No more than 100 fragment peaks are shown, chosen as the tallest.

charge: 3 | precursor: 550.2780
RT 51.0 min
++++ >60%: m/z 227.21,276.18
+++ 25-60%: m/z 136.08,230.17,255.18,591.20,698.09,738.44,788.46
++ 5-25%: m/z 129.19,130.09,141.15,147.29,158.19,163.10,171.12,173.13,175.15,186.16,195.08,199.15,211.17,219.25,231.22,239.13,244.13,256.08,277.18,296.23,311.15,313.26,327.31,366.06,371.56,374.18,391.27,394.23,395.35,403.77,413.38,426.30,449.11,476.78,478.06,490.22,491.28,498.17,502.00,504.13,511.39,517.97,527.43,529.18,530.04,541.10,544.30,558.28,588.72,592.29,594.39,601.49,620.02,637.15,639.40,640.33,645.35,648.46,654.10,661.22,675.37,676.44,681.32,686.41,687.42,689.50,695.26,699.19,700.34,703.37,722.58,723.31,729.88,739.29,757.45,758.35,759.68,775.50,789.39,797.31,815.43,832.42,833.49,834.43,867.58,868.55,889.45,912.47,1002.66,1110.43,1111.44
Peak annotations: 175.15 y1 +R | 276.18 y2 +T | 391.27 y3 +D | 490.22 y4 +V | 591.20 y5 +T | 738.44 y6 +F | 867.58 y7 +E | 498.17 y8(2+) +Q | 1110.43 y9 +D | 620.02 y10(2+) +K | 648.46 y11(2+) +G | 698.09 y12(2+) +V | 255.18 b2 +[Delta:H(2)C(2)]-VE | 530.04 b9(2+) | 687.42 b12(2+) +TVD | 227.21 a2 | 592.29 y5 isotope | 868.55 y7 isotope | 1111.44 y9 isotope
Hits:
1) [Delta:H(2)C(2)]-VEVGKDQEFTVDTR	good, 85%
Calculated mass: 1647.8104 Da
Matched intensity: 36%
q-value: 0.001
Observed mass: 1647.812 Da

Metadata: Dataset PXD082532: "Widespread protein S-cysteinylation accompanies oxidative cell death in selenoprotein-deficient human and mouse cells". Organisms in this study: Homo sapiens and Mus musculus. In situ TCA precipitation, lysis with NEM thiol blocking, acetone re-precipitation, in-gel trypsin digestion; C18 nanoLC 130-min gradient, Orbitrap Fusion Lumos with FAIMS (-40/-55/-70 V), DDA with HCD and ion-trap MS2. The sample: extract: in-gel tryptic digest. The proteins had been digested by trypsin. Instrument: Orbitrap Fusion Lumos (fragmentation by HCD). MS2 resolution: low (0.5 m/z tolerance).